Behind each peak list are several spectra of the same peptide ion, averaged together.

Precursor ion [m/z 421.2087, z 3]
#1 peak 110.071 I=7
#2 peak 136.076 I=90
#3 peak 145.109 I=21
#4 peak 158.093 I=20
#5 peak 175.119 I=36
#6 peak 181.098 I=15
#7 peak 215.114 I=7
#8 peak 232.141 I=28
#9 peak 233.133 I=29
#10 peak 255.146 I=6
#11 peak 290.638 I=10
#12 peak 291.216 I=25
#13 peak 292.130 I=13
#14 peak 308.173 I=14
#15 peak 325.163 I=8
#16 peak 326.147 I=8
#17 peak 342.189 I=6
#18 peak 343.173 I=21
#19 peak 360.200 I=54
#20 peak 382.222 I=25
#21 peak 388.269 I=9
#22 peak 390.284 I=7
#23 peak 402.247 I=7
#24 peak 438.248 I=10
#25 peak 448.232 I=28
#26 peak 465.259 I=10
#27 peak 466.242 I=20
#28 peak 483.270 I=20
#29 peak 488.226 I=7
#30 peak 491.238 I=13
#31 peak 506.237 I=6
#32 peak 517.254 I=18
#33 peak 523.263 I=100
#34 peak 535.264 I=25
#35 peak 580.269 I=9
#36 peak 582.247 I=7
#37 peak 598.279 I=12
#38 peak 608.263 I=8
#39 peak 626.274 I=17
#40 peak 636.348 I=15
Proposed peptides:
1. [+144.1021]-YGTC[+57.0215]IYQGR - 0.99
Calculated monoisotopic mass: 1260.6043 Da | Intensity explained: 67% | Bond coverage: 7 of 8 | Stretches of unproven order: G2-T3
Matched peaks: 136.076: imm. Y | 145.109: cleaved tag | 158.093: y1-NH3 | 175.119: y1 | 215.114: y2-NH3 | 232.141: y2 | 292.130: int(YQ) | 308.173: b1 | 342.189: y3-H2O | 343.173: y3-NH3 | 360.200: y3 | 438.248: a3 | 448.232: b3-H2O | 466.242: b3 | 506.237: y4-NH3 | 523.263: y4 | 598.279: a4 | 608.263: b4-H2O | 626.274: b4 | 636.348: y5

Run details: In terms of species, the sample is from Plasmodium falciparum. The fragmentation method was HCD.